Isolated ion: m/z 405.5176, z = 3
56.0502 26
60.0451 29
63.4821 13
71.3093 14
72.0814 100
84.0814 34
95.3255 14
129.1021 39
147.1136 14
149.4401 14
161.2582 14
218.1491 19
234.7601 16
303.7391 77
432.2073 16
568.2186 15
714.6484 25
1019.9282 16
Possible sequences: {"DKTSVGM(ox)M(ox)DAK": 0.90}
Mass error: -0.7 ppm | Bonds covered: 3 of 10 | Protein: Elongation factor Ts (tsf, A0A3F3GZQ5) | Position in protein: 13-23 | Protein's organism: Fructobacillus tropaeoli | Residues whose order the peaks leave open: D1-S4, V5-D9
Peak assignments: 60.05 Imm-S; 72.08 Imm-V; 84.08 Imm-K-NH3; 129.10 y1-H2O; 147.11 y1; 218.15 y2; 432.21 b4

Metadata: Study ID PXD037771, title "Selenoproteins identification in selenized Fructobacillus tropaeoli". The biological material was derived from Fructobacillus tropaeoli. Sample conditions: strain: CRL 2034; material: cell-free extract; medium: MRSf; time: 24 h growth; extract: size-exclusion chromatography selenium peak fraction, trypsin digest. Enzyme: trypsin. Precursors were fragmented using HCD; instrument: Q Exactive HF.